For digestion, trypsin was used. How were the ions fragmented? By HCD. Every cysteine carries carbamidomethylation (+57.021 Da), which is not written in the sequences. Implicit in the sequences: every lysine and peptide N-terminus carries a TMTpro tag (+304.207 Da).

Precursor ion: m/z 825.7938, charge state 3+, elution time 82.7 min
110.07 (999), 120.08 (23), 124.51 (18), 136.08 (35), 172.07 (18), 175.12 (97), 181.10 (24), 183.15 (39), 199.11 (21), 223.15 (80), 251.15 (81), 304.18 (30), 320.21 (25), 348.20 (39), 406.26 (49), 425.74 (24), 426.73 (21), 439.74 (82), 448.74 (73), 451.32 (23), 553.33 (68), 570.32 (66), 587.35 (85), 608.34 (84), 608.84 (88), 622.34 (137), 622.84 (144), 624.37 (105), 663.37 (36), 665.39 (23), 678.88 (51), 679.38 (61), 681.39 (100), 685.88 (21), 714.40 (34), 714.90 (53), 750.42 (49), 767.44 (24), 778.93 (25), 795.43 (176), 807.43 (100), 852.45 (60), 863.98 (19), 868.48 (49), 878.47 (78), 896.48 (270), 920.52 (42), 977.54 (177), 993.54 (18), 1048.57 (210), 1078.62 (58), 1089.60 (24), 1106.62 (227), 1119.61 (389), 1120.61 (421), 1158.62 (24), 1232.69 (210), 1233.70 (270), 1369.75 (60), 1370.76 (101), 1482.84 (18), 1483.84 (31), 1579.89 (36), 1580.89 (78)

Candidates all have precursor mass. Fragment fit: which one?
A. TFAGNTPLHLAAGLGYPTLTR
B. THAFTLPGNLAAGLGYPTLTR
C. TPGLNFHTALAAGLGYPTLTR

(A)
Totals of matched b and y ions: 23 for A, 14 for B and 14 for C.

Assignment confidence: confident, 99%
Ions assigned: imm H at 110.07, imm F at 120.08, imm Y at 136.08, int(GN) at 172.07, y1 at 175.12, int(TP-18) at 181.10, int(TP) at 199.11, int(LH-28) at 223.15, int(LH) at 251.15, int(PLH) at 348.20, b1 at 406.26, b2 at 553.33, y5-17 at 570.32, y5 at 587.35, y12-17^2 at 608.34, y12-17^2+i at 608.84, b9^2 at 622.34, b9^2+i at 622.84, b3 at 624.37, b4-18 at 663.37, b10^2 at 678.88, b10^2+i at 679.38, b4 at 681.39, b11^2 at 714.40, b11^2+i at 714.90, y6 at 750.42, a5 at 767.44, b5 at 795.43, y7 at 807.43, a6 at 868.48, b6-18 at 878.47, b6 at 896.48, y8 at 920.52, y9 at 977.54, b7 at 993.54, y10 at 1048.57, a8 at 1078.62, b8-17 at 1089.60, b8 at 1106.62, y11 at 1119.61, y11+i at 1120.61, y12 at 1232.69, y12+i at 1233.70, y13 at 1369.75, y14 at 1482.84, y14+i at 1483.84, y15 at 1579.89